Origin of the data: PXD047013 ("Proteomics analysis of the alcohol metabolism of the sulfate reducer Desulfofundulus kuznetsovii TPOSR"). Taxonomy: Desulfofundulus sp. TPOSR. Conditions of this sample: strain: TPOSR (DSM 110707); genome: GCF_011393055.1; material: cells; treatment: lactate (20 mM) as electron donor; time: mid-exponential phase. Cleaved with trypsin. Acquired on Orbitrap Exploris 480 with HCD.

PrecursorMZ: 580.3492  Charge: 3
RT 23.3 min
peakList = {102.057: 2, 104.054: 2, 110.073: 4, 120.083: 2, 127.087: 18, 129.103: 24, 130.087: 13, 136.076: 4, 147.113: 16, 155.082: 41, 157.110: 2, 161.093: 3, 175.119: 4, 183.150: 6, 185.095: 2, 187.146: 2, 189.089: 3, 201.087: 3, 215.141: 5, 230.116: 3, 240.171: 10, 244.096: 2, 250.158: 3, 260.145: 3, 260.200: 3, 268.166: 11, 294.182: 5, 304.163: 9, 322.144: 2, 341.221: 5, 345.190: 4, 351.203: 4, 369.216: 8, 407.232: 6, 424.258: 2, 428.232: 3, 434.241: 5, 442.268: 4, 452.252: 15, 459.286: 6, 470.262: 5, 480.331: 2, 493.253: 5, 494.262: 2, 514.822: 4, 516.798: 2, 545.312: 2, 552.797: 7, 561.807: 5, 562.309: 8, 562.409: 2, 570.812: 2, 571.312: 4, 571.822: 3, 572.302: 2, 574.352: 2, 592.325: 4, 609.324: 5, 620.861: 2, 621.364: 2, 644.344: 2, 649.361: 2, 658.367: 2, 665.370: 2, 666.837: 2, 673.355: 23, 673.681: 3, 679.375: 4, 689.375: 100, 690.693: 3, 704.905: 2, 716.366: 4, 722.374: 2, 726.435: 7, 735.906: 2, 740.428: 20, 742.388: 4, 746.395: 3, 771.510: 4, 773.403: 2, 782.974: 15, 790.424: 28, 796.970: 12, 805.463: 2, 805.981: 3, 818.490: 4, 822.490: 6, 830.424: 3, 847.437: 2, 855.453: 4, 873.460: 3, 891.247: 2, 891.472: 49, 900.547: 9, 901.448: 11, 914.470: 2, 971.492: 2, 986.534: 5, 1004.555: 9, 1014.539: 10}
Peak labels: 147.113 y1+ +K, 260.200 y2+ +I, 818.490 y7+, 459.286 y8++ +V, 516.798 y9++ +D, 545.312 y10++ +G, 480.331 b4+, 822.490 b8+, 620.861 b11++ +VYR, 704.905 b13++ +PA, 740.428 b14++ +A, 796.970 b15++ +I, 129.103 y1-H2O+, 130.087 y1-NH3+, 900.547 y8-NH3+, 571.822 y11-H2O++, 621.364 y12-H2O++, 782.974 y15-H2O++, 175.119 b3-H2O++, 805.463 b8-NH3+, 574.352 parent-H2O+++, 136.076 immonium Y
Candidate sequences:
#1 RPLLVAGDVYRPAAIK - firm
Formula: C80H135N23O20
Error: +0.2 ppm
Explained intensity: 22%
Backbone bonds with an ion: 9 of 15
Precursor neutral mass: 1738.026 Da
Stretches of unproven order: R1-L4, V5-A6, Y10-R11, P12-A13
Further peaks fit a co-eluting peptide: GPITTPVGGGFR, charge 2, m/z 579.82; its peaks: 155.082 b2+, 268.166 b3+, 369.216 b4+, 470.262 b5+, 493.253 y5+, 592.325 y6+, 689.375 y7+, 790.424 y8+, 891.472 y9+, 1004.555 y10+